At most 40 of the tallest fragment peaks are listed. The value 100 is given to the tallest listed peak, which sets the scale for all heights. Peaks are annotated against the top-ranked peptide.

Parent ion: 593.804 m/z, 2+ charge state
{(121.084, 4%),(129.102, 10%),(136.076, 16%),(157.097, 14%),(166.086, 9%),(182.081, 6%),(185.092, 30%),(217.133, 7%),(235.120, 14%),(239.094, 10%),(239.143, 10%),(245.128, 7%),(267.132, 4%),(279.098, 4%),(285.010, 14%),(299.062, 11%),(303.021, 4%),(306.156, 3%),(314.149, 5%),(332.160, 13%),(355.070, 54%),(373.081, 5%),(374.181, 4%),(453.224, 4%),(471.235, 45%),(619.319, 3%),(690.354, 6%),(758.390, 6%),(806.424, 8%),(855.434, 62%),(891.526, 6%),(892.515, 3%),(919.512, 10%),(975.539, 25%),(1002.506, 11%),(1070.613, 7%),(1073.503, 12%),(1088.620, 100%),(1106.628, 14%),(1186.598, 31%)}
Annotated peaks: 166.086 (y_1 +F), 374.181 (y_3 +HA), 471.235 (y_4 +P), 855.434 (y_8), 1002.506 (y_9 +F), 185.092 (b_2 +SP), 332.160 (b_3 +F), 453.224 (y_4-H2O), 314.149 (b_3-H2O), 157.097 (a_2), 306.156 (internal PHA), 619.319 (internal PSSIPH)
Suggested sequence: SPFPSSIPHAF
Confidence: high
Mods: none | Explained intensity: 33% | Bond coverage: 5 of 10 | Source protein: Dymeclin (DYM, Q7RTS9) | Position in protein: 318-328 | Protein's organism: Homo sapiens

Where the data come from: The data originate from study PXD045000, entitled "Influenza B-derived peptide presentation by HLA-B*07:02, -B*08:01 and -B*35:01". Species sampled: Homo sapiens. The study identifies influenza B virus peptides presented by HLA-B*07:02, -B*08:01 and -B*35:01, using C1R B-lymphoblastoid cells transfected with each allele, infected with influenza B or left uninfected, and profiling HLA class I immunopeptidomes. This deposit holds the uninfected C1R.B*07:02 and C1R.B*35:01 samples, each split into 9 peptide fraction pools. Sample details: strain: C1R.B*35:01; material: B-lymphoblastoid cells; genotype: transfected with HLA-B*35:01; treatment: uninfected; extract: HLA class I peptides immunopurified with W6/32 antibody; fraction: pool 5. Protease: none. Mass spectrometer used: Q Exactive.